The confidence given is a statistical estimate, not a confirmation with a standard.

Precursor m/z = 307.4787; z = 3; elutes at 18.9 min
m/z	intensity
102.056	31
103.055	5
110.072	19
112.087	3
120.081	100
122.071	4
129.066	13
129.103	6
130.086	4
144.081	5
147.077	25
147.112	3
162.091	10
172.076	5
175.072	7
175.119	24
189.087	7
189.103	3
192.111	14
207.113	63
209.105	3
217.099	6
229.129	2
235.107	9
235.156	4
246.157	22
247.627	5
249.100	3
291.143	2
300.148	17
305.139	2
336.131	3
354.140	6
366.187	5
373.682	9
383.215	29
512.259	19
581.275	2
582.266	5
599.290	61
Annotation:
175.12 y1 +R
246.16 y2 +A
383.22 y3 +H
192.11 y3(2+)
512.26 y4 +Q[Deamidated]
599.29 y5 +S
300.15 y5(2+)
373.68 y6(2+) +F
175.07 b2 +SS
229.13 y2-NH3
366.19 y3-NH3
581.28 y5-H2O
582.27 y5-NH3
291.14 y5-H2O(2+)
147.08 a2
207.11 int SF-CO
209.11 int HA
217.10 int SF-H2O
235.11 int SF
336.13 int SQ[Deamidated]H-H2O
354.14 int SQ[Deamidated]H
110.07 Imm-H
112.09 Imm-R-NH3
120.08 Imm-F
Top hit: SSFSQ[Deamidated]HAR - 99%
Modifications: deamidation on Q5 | Formula: C38H57N13O14 | Theoretical neutral mass: 919.4148 Da | Matched intensity: 81% | From protein: Prelamin-A/C (LMNA, P02545) | Location: 428-435 | Protein's organism: Homo sapiens | Precursor neutral mass: 919.414 Da | Stretches of unproven order: none

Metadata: The analysed material came from Homo sapiens. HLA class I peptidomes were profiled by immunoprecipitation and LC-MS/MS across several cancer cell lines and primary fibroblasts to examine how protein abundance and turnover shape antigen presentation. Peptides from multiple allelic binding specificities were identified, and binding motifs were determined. Conditions of this sample: material: cells; extract: HLA class I bound peptides (immunoprecipitation); fraction: SCX fraction 2. Spectra were acquired by HCD fragmentation.